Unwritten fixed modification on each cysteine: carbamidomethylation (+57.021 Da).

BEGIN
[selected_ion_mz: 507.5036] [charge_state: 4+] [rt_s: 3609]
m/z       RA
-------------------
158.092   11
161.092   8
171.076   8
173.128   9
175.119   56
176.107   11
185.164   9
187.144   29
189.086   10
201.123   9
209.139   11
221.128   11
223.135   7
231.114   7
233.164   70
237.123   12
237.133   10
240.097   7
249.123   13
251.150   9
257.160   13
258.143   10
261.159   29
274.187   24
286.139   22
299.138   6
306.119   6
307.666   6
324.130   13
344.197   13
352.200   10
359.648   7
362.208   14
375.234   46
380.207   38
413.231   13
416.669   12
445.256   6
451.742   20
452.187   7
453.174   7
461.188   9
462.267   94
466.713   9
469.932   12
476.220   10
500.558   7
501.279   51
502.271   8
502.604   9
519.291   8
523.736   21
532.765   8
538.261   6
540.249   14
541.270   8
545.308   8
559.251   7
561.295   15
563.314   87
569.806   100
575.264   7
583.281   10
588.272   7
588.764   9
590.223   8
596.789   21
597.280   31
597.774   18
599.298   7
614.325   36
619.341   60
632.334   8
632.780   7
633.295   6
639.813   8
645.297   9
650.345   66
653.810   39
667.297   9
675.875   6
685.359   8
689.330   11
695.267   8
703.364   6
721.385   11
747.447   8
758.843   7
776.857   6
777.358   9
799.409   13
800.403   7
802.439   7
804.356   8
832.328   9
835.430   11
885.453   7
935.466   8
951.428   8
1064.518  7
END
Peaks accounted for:
ion	m/z
y(4)	462.27
y(5)	563.31
a(2)	233.16
y(6)	650.35
y(1)	175.12
y(3)	375.23
b(11)^2+	653.81
b(2)	261.16
y(2)	274.19
b(10)^2+	596.79
b(3)	362.21
y(2)-NH3	257.16
b(3)-H2O	344.20
internal HAD	324.13
internal FT	249.12
b(12)^2+	689.33
y(1)-NH3	158.09
internal FT-CO	221.13
y(7)	721.39
y(8)	835.43
internal TLH	352.20
internal ST	189.09
internal TV	201.12
y(14)^2+ 13C	777.36
internal TV-CO	173.13
internal HADH	461.19
b(11)-NH3^2+	645.30
internal LH	251.15
y(6)-H2O	632.33
internal ST-CO	161.09
b(9)^2+	532.77
internal ST-H2O	171.08
b(8)	935.47
y(5)-H2O	545.31
internal FT-H2O	231.11
b(9)	1064.52
b(10)-NH3^2+	588.27
internal ADHE	453.17
y(14)^2+	776.86
Matches:
1. IFTLHADHEQNASTSTVR	99%
Modifications: none
Precursor error: -0.7 ppm
Matched intensity: 49%
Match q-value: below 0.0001
Neutral mass: 2025.985 Da
Residues whose order the peaks leave open: I1-F2, H5-H8

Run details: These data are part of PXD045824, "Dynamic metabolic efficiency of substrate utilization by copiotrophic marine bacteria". Organisms in this study: Alteromonas macleodii and Ruegeria pomeroyi DSS-3. The enzyme used for digestion was trypsin. MS instrument: Orbitrap Fusion.